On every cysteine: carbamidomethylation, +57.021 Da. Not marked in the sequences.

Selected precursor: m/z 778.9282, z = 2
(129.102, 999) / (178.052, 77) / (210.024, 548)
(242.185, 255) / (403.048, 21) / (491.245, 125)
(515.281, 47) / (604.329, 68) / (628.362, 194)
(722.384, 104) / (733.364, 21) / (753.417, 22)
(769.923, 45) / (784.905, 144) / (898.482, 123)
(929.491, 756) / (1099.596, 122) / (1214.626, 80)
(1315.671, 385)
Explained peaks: 129.102 [y1-H2O], 242.185 [b2], 491.245 [y5], 515.281 [b5], 604.329 [y6], 628.362 [b6], 722.384 [y14²⁺], 733.364 [y7], 769.923 [parent-H2O²⁺], 929.491 [y9], 1099.596 [y11], 1214.626 [y12], 1315.671 [y13]
Candidates, best first:
1. LKTDGLPVEIGGTEK	very high, 99%
Chemical formula: C68H117N17O24
Theoretical neutral mass: 1555.8457 Da
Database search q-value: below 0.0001
Protein: Leucine--tRNA ligase (leuS, Q88DN1)
Location: 613-627
Taxon: Pseudomonas putida
Neutral mass: 1555.842 Da
Residues the ladder does not order: P7-V8, G11-K15

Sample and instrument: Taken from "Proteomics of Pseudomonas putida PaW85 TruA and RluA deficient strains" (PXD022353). Sample species: Pseudomonas putida KT2440. Conditions of this sample: strain: PaW85 (KT2440 isogenic); material: whole cells; genotype: rluA deletion; medium: M9 glucose + casamino acids; time: mid-log phase. Protease used: trypsin. MS/MS acquired on LTQ Orbitrap XL.